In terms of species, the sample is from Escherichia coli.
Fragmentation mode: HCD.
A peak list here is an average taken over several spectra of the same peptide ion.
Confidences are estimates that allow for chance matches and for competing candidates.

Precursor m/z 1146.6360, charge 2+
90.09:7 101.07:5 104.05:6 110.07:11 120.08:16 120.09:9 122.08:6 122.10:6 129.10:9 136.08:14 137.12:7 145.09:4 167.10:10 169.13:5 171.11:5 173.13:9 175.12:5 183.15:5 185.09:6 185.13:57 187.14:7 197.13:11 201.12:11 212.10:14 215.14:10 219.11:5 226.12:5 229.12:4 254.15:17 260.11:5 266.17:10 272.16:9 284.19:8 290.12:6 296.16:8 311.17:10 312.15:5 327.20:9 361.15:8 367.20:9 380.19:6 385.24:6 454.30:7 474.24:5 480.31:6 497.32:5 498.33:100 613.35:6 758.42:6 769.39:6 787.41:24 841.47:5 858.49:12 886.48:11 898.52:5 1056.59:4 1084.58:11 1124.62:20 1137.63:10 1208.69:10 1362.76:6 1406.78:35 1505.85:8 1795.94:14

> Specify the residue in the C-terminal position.
R = arginine.

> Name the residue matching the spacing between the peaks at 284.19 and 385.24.
The gap equals 101.05 and corresponds to threonine (T), which has a residue mass of 101.05.

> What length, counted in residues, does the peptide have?
It has 21 residues.

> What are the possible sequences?
1. LTGMAFR(+10.01)VPTPNVSVVDLTVR(+10.01) | 0.99

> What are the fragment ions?
104.05 = imm. M, 120.08 = imm. F, 173.13 = int. TV-CO, 185.13 = y1, 187.14 = a2, 197.13 = b2-H2O, 201.12 = int. TV, 212.10 = int. PN, 215.14 = b2, 219.11 = int. AF, 229.12 = int. DL, 254.15 = b3-H2O, 260.11 = int. GMA, 272.16 = b3, 284.19 = y2, 290.12 = int. TGM, 296.16 = int. PTP, 311.17 = int. PNV, 361.15 = int. TGMA, 385.24 = y3, 474.24 = b5, 480.31 = y4-H2O, 498.33 = y4, 613.35 = y5, 787.41 = b7, 858.49 = a8, 886.48 = b8, 898.52 = y8, 1056.59 = a10, 1084.58 = b10, 1137.63 = precursor-H2O(2+), 1208.69 = y11, 1406.78 = y13, 1505.85 = y14